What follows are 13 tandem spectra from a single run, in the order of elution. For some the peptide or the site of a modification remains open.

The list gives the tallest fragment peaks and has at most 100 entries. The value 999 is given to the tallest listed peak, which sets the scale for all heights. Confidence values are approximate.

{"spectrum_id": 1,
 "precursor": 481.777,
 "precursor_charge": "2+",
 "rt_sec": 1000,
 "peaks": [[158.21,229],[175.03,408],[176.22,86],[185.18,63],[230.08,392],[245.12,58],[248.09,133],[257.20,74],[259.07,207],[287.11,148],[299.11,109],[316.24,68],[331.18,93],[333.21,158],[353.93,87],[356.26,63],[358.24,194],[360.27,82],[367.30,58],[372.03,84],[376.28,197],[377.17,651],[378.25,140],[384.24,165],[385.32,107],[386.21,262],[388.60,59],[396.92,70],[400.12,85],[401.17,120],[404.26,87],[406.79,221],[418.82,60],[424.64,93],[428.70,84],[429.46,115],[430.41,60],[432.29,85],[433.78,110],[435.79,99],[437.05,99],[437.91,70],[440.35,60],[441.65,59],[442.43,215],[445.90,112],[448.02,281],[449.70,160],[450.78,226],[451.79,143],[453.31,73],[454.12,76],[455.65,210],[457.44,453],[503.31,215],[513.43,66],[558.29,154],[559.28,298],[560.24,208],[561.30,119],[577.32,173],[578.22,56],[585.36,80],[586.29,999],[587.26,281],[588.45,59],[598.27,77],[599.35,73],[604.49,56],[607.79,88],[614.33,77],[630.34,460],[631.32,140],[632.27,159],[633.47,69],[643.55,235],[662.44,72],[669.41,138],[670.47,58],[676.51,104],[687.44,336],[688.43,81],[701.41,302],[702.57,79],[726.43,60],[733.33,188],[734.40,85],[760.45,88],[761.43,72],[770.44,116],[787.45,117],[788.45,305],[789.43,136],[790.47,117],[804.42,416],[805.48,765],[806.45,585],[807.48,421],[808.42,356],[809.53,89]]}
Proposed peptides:
#1 (tmt)-GVAETTR, fair, 75%
#2 none of these, speculative, 25%
Annotated peaks: 175.03: y(1), 377.17: y(3), 577.32: y(5), 676.51: y(6), 287.11: b(1), 386.21: b(2), 457.44: b(3), 586.29: b(4), 687.44: b(5), 788.45: b(6), 669.41: b(5)-H2O, 770.44: b(6)-H2O, 358.24: a(2), 259.07: a(1) or y(2)-NH3, 378.25: y(3) iso1, 578.22: y(5) iso1, 587.26: b(4) iso1, 670.47: b(5)-H2O iso1, 688.43: b(5) iso1, 789.43: b(6) iso1

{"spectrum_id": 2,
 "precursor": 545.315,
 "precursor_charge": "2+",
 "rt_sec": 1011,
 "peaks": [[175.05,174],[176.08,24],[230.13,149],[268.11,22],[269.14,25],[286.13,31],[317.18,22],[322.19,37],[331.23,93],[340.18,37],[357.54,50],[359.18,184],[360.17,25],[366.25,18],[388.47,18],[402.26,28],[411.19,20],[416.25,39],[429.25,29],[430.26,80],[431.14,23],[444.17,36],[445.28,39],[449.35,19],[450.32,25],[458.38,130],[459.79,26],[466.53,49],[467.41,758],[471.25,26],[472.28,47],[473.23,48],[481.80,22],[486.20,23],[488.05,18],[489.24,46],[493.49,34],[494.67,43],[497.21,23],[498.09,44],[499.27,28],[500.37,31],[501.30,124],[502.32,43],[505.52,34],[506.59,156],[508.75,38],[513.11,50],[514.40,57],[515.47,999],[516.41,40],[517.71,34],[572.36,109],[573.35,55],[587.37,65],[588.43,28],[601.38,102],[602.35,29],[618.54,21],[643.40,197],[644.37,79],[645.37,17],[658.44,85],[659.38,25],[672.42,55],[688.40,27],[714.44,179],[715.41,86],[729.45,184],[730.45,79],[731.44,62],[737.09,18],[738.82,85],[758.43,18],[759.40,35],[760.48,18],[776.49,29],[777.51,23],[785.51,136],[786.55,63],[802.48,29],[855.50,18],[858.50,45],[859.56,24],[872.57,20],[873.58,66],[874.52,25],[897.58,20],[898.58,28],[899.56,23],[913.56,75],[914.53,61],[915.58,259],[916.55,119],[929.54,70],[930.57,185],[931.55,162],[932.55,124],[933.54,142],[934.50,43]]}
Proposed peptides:
#1 (tmt)-ELESARR, fair, 75%
#2 none of these, speculative, 25%
Annotated peaks: 175.05: y(1), 402.26: y(3), 489.24: y(4), 359.18: b(1), 601.38: b(3), 688.40: b(4), 759.40: b(5), 915.58: b(6), 458.38: b(6)(2+), 471.25: y(4)-H2O, 714.44: y(6)-NH3, 898.58: b(6)-NH3, 331.23: y(2) or a(1), 360.17: b(1) iso1, 602.35: b(3) iso1, 715.41: y(6)-NH3 iso1, 760.48: b(5) iso1, 916.55: b(6) iso1

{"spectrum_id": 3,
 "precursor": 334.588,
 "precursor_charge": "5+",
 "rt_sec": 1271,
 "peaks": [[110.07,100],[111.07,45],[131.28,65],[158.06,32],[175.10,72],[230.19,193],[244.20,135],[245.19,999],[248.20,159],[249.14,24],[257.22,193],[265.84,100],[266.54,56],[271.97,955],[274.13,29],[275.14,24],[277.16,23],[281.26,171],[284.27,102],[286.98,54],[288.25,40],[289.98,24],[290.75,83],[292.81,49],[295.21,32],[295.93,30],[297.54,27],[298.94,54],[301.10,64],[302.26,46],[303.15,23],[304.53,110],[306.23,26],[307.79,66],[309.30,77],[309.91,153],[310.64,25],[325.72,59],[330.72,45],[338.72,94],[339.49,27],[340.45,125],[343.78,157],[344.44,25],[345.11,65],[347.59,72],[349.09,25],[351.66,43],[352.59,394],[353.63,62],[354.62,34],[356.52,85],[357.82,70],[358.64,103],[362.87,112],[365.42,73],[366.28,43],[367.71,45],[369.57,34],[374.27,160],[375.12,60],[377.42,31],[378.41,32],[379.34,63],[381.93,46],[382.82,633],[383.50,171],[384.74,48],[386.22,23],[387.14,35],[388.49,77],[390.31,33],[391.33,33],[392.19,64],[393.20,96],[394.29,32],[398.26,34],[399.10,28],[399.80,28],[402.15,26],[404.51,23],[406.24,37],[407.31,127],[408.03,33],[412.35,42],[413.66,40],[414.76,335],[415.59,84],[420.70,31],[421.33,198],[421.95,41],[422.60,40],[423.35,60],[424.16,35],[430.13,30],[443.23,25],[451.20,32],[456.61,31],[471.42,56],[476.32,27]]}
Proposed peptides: no confident match

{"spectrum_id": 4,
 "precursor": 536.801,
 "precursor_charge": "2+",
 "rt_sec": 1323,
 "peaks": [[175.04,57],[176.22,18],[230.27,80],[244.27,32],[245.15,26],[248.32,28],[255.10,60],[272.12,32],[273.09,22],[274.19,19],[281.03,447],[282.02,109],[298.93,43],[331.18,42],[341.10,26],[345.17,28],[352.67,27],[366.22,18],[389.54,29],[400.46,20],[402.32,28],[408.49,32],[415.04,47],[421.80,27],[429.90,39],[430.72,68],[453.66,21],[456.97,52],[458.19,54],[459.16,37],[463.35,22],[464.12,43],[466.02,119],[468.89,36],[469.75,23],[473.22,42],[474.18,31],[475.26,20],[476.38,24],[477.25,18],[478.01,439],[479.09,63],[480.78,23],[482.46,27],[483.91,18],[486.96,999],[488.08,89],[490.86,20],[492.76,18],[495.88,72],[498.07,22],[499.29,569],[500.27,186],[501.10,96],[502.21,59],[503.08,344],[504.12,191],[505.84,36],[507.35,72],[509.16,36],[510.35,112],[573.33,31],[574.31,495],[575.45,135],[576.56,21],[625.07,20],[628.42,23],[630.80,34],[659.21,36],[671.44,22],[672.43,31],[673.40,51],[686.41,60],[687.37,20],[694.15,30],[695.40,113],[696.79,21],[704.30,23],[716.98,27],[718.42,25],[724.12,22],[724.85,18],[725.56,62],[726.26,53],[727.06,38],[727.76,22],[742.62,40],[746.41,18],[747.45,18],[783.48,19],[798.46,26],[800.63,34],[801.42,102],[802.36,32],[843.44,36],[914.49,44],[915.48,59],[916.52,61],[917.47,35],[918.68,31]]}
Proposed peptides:
#1 (tmt)-TAGDVQPR, good, 85%
#2 none of these, speculative, 15%
Matched intensity: 23% | Cleavages seen: 6 of 7
Annotated peaks: 175.04: y(1), 272.12: y(2), 499.29: y(4), 331.18: b(1), 402.32: b(2), 574.31: b(4), 673.40: b(5), 801.42: b(6), 500.27: y(4) iso1, 575.45: b(4) iso1, 802.36: b(6) iso1

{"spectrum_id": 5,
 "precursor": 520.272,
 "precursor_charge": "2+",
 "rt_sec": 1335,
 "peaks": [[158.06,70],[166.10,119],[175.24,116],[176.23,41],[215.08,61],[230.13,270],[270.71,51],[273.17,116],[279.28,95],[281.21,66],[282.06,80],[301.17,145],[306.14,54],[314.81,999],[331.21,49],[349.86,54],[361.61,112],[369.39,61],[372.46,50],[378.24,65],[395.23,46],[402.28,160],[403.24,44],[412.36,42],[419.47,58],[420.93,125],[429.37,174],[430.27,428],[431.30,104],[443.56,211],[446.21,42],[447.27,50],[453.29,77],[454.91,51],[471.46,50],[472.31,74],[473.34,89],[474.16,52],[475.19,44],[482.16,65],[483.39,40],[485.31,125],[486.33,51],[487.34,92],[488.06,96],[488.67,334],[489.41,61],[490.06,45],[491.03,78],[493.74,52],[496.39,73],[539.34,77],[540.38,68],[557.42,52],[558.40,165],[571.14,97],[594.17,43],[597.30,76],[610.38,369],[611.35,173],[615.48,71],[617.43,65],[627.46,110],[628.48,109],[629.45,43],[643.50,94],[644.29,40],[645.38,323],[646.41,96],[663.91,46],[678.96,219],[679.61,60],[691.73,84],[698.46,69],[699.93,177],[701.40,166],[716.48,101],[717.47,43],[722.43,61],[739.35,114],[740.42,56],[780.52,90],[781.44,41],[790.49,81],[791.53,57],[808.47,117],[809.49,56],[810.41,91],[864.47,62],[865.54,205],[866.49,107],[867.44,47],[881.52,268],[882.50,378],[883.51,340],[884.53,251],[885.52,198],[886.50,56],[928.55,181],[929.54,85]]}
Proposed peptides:
#1 (tmt)-AEAGSYGR, good, 95%
Matched intensity: 30% | Cleavages seen: 7 of 7
Annotated peaks: 175.24: y(1), 395.23: y(3), 539.34: y(5), 610.38: y(6), 739.35: y(7), 301.17: b(1), 430.27: b(2), 558.40: b(4), 645.38: b(5), 808.47: b(6), 865.54: b(7), 378.24: y(3)-NH3, 722.43: y(7)-NH3, 412.36: b(2)-H2O, 627.46: b(5)-H2O, 790.49: b(6)-H2O, 273.17: a(1), 402.28: a(2), 473.34: a(3), 617.43: a(5), 431.30: b(2) iso1, 611.35: y(6) iso1, 646.41: b(5) iso1, 740.42: y(7) iso1, 809.49: b(6) iso1, 866.49: b(7) iso1

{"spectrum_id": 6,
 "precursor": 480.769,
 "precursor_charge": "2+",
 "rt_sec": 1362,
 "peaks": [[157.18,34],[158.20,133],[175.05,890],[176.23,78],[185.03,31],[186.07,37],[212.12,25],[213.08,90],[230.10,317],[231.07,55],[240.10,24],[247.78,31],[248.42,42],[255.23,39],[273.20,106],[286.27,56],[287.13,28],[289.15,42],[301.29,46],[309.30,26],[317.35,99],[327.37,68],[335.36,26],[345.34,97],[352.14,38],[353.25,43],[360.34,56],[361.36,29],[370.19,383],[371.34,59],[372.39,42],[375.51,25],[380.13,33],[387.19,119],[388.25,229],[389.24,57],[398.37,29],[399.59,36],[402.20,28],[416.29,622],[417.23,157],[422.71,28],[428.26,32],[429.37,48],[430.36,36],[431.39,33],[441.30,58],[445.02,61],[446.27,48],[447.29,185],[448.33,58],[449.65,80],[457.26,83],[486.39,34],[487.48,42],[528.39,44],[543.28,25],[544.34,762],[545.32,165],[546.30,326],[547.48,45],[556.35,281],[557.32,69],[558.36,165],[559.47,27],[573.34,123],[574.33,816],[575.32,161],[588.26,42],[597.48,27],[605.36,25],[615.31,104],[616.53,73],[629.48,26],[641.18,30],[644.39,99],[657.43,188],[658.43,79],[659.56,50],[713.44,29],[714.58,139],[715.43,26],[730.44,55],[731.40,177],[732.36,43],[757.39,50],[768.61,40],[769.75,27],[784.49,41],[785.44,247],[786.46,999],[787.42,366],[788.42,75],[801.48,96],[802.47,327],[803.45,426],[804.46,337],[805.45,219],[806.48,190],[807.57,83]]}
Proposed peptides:
#1 (tmt)-DAEVAAR, speculative, 25%
#2 (tmt)-DAEGALR, speculative, 20%
#3 (tmt)-SASVPDR, speculative, 15%
#4 none of these, tentative, 40%
More than one peptide fits the precursor and some of the fragments.
Annotated peaks (first sequence): 175.05: y(1), 273.20: y(5)(2+), 345.34: b(1), 644.39: b(4), 786.46: b(6), 157.18: y(1)-H2O, 158.20: y(1)-NH3, 388.25: a(2), 317.35: y(3) or a(1), 416.29: y(4) or b(2), 545.32: b(3) or y(5), 787.42: b(6) iso1

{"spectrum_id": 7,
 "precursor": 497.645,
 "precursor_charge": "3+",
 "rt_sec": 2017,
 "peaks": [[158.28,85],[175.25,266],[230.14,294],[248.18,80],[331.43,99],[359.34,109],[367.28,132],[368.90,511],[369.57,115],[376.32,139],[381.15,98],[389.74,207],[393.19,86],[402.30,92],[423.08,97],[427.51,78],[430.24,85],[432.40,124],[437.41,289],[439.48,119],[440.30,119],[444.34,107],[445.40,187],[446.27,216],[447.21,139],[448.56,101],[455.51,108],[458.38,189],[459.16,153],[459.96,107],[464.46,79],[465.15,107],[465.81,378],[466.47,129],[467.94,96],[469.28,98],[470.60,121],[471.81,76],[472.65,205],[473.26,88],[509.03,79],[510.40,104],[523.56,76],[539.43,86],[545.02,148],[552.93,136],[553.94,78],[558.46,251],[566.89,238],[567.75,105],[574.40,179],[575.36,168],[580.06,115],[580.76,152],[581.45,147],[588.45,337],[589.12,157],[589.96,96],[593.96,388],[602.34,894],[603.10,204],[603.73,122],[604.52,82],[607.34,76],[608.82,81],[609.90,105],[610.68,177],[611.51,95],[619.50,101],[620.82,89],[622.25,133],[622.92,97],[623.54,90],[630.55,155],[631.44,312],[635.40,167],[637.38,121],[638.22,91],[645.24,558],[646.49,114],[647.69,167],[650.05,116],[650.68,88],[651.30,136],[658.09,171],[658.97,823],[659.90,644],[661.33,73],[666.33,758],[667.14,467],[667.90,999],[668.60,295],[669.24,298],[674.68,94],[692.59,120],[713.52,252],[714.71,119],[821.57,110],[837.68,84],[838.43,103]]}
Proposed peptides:
#1 (tmt)-TTSGK(tmt)VQRR, fair, 65%
#2 (tmt)-RAPPPPAQAK(tmt), speculative, 10%
#3 none of these, speculative, 25%
More than one peptide fits the precursor and some of the fragments.
Annotated peaks (first sequence): 175.25: y(1), 432.40: b(2), 658.97: b(8)(2+), 458.38: y(5)(2+) or b(5)-H2O(2+)

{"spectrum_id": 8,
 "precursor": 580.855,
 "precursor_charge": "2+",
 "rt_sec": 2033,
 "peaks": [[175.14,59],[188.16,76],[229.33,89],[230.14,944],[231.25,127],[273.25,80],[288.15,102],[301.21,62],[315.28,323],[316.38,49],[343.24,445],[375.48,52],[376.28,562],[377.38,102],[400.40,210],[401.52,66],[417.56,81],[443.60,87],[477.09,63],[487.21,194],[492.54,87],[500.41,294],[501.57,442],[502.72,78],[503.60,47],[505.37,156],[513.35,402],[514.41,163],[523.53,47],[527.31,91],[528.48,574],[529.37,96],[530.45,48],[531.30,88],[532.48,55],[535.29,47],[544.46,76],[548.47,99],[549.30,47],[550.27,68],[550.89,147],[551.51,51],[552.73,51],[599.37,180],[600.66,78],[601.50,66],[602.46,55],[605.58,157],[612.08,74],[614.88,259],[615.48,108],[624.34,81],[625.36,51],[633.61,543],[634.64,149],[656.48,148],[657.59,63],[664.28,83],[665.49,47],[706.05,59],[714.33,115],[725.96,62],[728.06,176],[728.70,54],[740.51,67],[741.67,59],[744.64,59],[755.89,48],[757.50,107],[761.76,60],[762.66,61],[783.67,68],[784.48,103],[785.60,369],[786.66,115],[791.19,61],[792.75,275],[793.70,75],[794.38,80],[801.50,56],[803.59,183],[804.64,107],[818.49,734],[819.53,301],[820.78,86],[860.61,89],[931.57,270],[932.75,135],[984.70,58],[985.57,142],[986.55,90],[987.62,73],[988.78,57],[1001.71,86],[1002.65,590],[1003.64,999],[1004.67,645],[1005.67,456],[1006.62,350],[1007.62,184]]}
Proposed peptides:
#1 (tmt)-LGQAGEK(tmt), fair, 80%
#2 none of these, speculative, 20%
Annotated peaks: 376.28: y(1), 505.37: y(2), 633.61: y(4), 818.49: y(6), 343.24: b(1), 400.40: b(2), 528.48: b(3), 599.37: b(4), 656.48: b(5), 785.60: b(6), 544.46: y(3)-H2O, 615.48: y(4)-H2O, 801.50: y(6)-NH3, 315.28: a(1), 500.41: a(3), 377.38: y(1) iso1, 401.52: b(2) iso1, 529.37: b(3) iso1, 634.64: y(4) iso1, 657.59: b(5) iso1, 786.66: b(6) iso1, 819.53: y(6) iso1

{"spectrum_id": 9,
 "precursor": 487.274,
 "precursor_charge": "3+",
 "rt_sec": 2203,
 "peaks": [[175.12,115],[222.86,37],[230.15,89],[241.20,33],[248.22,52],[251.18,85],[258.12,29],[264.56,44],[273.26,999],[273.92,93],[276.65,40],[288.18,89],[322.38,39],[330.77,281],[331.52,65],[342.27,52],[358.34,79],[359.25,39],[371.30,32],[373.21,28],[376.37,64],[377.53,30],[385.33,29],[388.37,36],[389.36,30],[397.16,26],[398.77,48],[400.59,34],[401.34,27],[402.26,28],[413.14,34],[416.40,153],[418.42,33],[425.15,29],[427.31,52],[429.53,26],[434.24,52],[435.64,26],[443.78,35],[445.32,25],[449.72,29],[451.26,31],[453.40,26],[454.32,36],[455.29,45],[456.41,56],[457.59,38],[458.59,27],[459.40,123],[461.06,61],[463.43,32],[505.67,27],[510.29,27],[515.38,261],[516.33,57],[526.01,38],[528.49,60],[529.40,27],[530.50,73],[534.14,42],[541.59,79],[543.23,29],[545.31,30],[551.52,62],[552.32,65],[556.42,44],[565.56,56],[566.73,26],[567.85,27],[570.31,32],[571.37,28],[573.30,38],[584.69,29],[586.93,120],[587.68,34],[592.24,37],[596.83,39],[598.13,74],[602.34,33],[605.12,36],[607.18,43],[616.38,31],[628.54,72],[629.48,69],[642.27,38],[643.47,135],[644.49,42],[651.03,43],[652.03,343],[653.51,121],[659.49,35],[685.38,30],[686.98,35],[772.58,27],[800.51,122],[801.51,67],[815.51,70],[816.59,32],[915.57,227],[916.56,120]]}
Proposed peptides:
#1 (tmt)-EGVIGDDTRIR, firm, 99%
Matched intensity: 41% | Cleavages seen: 8 of 10
Annotated peaks: 175.12: y(1), 288.18: y(2), 273.26: y(4)(2+), 330.77: y(5)(2+), 416.40: b(2), 515.38: b(3), 628.54: b(4), 685.38: b(5), 800.51: b(6), 915.57: b(7), 586.93: b(9)(2+), 643.47: b(10)(2+) or y(5)-NH3, 516.33: b(3) iso1, 801.51: b(6) iso1, 916.56: b(7) iso1

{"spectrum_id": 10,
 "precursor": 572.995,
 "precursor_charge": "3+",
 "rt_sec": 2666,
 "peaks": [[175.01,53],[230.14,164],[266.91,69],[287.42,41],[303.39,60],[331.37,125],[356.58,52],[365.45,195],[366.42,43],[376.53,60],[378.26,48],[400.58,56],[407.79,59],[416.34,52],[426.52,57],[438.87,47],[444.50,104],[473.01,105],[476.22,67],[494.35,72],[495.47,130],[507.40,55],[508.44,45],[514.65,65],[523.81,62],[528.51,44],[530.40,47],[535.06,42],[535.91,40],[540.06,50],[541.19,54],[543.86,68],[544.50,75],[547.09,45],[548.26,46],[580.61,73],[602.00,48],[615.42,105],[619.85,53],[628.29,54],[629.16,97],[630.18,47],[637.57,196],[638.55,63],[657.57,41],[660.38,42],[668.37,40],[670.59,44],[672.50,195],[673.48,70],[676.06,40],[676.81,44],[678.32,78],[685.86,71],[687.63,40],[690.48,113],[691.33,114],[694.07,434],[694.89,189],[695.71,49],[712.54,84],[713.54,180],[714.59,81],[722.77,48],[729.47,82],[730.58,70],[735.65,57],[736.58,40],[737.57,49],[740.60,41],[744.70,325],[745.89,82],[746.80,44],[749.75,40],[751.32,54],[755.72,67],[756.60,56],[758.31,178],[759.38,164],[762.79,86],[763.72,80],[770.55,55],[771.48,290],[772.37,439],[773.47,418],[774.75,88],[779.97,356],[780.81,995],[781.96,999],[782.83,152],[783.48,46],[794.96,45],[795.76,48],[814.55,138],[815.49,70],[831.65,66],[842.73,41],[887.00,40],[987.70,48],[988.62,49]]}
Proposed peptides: no confident match

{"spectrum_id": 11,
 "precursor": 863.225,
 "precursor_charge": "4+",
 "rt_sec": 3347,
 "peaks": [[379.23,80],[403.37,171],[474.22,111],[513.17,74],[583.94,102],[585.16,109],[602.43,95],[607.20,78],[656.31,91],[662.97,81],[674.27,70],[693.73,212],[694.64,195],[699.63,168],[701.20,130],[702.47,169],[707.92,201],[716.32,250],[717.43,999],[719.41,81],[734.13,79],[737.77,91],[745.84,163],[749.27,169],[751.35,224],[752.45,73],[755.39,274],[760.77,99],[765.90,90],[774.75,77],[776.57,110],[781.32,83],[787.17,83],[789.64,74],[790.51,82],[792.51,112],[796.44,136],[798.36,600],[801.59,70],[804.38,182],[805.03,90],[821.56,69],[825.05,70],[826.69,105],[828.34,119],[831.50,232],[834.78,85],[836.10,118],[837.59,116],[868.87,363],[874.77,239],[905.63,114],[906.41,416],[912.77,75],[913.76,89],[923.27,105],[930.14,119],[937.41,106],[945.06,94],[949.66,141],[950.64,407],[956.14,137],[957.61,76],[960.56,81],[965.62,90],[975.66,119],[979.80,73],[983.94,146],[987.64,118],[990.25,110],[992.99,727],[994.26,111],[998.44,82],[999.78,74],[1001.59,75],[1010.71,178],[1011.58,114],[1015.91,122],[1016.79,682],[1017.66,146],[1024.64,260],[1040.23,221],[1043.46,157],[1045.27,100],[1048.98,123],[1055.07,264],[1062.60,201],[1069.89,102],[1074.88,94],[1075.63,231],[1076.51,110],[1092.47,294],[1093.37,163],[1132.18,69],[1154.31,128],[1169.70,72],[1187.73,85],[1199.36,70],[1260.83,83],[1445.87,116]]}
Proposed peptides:
#1 (tmt)-MK(tmt)K(tmt)YEPGSPPYLALEQTLNQANNR, good, 90%
Matched intensity: 31% | Cleavages seen: 10 of 23
Annotated peaks: 403.37: y(3), 474.22: y(4), 602.43: y(5), 716.32: y(6), 805.03: b(8)(2+), 1040.23: b(12)(2+), 717.43: b(13)(3+), 1132.18: b(14)(2+), 798.36: b(15)(3+), 1260.83: b(16)(2+), 950.64: b(19)(3+), 992.99: b(20)(3+), 1016.79: b(21)(3+), 1169.70: y(10)-H2O, 1075.63: b(3) or b(13)(2+), 1187.73: y(10) or b(15)-H2O(2+)

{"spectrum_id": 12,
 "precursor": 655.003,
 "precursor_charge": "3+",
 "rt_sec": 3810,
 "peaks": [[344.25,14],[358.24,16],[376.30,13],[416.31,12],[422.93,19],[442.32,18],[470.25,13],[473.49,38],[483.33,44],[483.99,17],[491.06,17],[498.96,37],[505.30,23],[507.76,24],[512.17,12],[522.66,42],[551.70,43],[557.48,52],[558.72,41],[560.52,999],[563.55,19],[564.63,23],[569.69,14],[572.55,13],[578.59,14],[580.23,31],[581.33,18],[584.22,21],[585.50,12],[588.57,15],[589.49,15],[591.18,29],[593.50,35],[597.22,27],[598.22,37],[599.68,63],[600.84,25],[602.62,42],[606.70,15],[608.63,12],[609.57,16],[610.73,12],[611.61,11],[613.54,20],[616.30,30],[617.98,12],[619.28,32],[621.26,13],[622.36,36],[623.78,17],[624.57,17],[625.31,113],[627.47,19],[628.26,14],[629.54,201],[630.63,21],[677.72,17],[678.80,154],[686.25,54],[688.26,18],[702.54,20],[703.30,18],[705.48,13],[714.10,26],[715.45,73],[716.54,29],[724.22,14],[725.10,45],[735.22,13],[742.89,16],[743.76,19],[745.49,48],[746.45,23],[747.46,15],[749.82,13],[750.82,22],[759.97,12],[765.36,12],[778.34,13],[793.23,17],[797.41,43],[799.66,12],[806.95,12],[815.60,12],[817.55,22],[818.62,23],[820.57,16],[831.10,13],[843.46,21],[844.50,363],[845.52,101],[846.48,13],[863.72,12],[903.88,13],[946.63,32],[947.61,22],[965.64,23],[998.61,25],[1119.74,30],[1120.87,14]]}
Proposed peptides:
#1 (tmt)-C(cam)DPIEPGPAFSFLQR, good, 85%
#2 none of these, speculative, 15%
Matched intensity: 46% | Cleavages seen: 5 of 14
Annotated peaks: 797.41: y(6), 965.64: y(8), 483.33: y(8)(2+), 1119.74: y(10), 560.52: y(10)(2+), 625.31: y(11)(2+), 505.30: b(2), 715.45: b(4), 844.50: b(5), 998.61: b(7), 716.54: b(4) iso1, 845.52: b(5) iso1, 1120.87: y(10) iso1

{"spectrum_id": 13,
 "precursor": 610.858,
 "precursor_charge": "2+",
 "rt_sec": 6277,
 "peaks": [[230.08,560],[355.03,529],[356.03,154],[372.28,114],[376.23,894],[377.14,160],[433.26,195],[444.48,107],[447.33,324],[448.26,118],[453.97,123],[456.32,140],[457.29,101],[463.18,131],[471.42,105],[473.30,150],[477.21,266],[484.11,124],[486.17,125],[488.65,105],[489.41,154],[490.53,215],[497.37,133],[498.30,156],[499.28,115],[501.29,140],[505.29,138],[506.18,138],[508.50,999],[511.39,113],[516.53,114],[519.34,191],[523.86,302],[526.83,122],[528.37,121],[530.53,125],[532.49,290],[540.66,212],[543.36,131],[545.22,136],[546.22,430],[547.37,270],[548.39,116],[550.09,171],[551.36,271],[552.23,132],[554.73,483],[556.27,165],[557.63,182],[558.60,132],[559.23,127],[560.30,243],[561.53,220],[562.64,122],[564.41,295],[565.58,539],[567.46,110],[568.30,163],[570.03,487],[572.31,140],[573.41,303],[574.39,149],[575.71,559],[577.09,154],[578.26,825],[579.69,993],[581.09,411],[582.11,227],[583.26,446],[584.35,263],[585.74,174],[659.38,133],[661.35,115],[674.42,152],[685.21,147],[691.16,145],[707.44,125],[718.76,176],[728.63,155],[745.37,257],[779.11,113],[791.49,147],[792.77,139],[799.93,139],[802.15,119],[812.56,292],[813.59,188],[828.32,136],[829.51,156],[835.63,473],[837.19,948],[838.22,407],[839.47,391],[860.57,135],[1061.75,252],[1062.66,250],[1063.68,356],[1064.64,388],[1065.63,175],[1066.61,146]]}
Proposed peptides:
#1 (tmt)-MGEQLGK(tmt), tentative, 50%
#2 none of these, tentative, 50%
Annotated peaks: 376.23: y(1), 433.26: y(2), 546.22: y(3), 674.42: y(4), 860.57: y(6), 528.37: y(3)-H2O, 519.34: a(3), 377.14: y(1) iso1

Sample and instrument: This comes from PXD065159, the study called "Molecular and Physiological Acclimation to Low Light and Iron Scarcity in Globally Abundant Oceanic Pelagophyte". Origin (species): Pelagomonas calceolata. The study examines how the marine pelagophyte Pelagomonas calceolata acclimates to combined iron and light limitation. Cultures grown at high or low light and iron replete, deplete, or iron-resupplied were sampled at day and night for TMT-labelled proteomics, pooled into five TMT 10-plex sets with internal reference channels and fractionated by high-pH chromatography. Conditions of this sample: strain: CCMP1756; material: cells; medium: Aquil synthetic seawater; mixed conditions: iron replete, deplete and resupply at high and low light, day and night, plus pooled reference; fraction: 9. Protease for the digest: trypsin. Spectra were recorded on LTQ Orbitrap Velos using CID fragmentation. Fragments were measured at unit resolution, so match them within 0.5 m/z.